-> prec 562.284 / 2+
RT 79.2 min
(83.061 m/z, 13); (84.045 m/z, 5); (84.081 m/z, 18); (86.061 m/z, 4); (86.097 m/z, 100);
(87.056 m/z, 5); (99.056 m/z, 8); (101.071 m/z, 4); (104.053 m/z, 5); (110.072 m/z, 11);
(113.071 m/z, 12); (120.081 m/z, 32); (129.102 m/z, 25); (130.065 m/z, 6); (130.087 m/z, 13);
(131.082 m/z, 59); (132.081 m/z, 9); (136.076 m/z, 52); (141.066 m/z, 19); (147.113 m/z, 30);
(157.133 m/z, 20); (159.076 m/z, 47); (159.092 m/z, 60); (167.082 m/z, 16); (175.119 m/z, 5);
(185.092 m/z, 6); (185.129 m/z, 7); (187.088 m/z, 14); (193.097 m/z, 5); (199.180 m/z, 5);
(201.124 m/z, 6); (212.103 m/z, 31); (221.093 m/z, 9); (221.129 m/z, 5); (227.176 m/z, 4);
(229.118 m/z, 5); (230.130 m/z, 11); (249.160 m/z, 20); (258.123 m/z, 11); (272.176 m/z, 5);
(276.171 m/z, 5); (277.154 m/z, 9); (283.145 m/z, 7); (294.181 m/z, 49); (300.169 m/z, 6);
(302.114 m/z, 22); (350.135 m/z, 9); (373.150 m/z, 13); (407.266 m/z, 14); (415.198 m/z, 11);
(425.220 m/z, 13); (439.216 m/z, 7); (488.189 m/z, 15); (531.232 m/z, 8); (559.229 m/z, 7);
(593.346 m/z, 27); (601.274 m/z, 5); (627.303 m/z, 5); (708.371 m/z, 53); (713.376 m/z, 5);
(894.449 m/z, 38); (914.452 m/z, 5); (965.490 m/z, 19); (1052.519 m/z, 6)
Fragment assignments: y1 147.11 | y2 294.18 | y3 407.27 | y4 593.35 | y5 708.37 | y6 894.45 | y7 965.49 | y8 1052.52 | b2 159.08 | y1-H2O 129.10 | y1-NH3 130.09 | y2-H2O 276.17 | y2-NH3 277.15 | y6-NH3++ 439.22 | b2-H2O 141.07 | b3-H2O 212.10 | a2 131.08 | int(AW-CO) 230.13 | int(AW) 258.12 | int(WI-CO) 272.18 | int(WI) 300.17 | int(WD) 302.11 | int(AWD) 373.15 | int(DWI) 415.20 | int(AWDW) 559.23 | int(WDWI) 601.27 | immonium K-NH3 84.08 | immonium L/I 86.10 | immonium F 120.08 | immonium W 159.09
Top candidate: ASAWDWIFK - secure, 99%
Mods: none | Theoretical neutral mass: 1122.5498 Da | Observed mass: 1122.553 Da

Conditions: Origin (species): Maribacter sp. MAR_2009_72. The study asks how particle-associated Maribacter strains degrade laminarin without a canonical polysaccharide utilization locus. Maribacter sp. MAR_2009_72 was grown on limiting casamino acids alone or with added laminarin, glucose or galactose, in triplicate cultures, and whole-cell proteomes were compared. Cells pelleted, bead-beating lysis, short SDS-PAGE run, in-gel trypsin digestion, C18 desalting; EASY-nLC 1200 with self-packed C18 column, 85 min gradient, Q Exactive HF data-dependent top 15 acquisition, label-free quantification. Sample details: strain: MAR_2009_72 (DSM 29384); material: cells; medium: HaHa_100V with 0.3 g/L casamino acids; treatment: galactose; dose: 2 g/L; time: harvest at OD600 0.25. The peptides result from digestion with trypsin. Instrument = Q Exactive HF; fragmentation = HCD.